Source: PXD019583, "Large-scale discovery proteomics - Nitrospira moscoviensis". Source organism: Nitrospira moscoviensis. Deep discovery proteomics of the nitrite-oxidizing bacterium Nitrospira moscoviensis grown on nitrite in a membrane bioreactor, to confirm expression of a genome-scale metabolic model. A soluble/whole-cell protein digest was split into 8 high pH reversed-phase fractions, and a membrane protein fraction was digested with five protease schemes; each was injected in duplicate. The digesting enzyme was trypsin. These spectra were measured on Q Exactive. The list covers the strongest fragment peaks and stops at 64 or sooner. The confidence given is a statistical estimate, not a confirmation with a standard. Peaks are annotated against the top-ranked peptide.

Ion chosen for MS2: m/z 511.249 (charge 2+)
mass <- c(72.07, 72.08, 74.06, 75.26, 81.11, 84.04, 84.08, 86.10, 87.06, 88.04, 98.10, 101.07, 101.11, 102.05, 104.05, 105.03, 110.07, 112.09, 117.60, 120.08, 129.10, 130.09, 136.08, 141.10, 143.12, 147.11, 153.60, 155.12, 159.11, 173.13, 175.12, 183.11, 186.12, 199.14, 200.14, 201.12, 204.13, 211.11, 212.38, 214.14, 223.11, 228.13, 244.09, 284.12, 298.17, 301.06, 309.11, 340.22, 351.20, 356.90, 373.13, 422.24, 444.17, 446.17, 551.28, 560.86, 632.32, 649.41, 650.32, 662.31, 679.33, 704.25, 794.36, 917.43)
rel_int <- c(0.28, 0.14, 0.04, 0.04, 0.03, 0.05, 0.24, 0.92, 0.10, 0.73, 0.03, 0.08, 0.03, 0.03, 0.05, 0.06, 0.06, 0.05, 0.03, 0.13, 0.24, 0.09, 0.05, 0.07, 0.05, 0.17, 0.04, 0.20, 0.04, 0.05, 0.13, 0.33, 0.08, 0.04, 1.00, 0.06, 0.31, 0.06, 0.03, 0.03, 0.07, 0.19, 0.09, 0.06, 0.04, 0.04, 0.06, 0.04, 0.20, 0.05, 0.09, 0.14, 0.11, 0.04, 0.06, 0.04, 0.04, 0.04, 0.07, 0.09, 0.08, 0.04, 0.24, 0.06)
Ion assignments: 84.04 (immonium E-H2O); 84.08 (immonium K-NH3); 86.10 (immonium L/I); 87.06 (a1+); 88.04 (immonium D); 101.07 (immonium Q); 101.11 (immonium K); 102.05 (immonium E); 120.08 (immonium F); 129.10 (y1-H2O+); 130.09 (y1-NH3+); 147.11 (y1+); 186.12 (y2-H2O+); 200.14 (a2+); 204.13 (y2+); 211.11 (b2-NH3+); 228.13 (b2+); 244.09 (int DQ); 351.20 (y3+); 373.13 (int DQE); 422.24 (y4+); 444.17 (int DQEA); 551.28 (y5+); 662.31 (y6-NH3+); 679.33 (y6+); 794.36 (y7+)
Call: NLDQEAFGK (99%)
PTMs: none | Elemental formula: C44H68N12O16 | Monoisotopic mass: 1020.4876 Da | Explained intensity: 68% | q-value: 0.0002 | Organism: Nitrospira moscoviensis | Precursor neutral mass: 1020.483 Da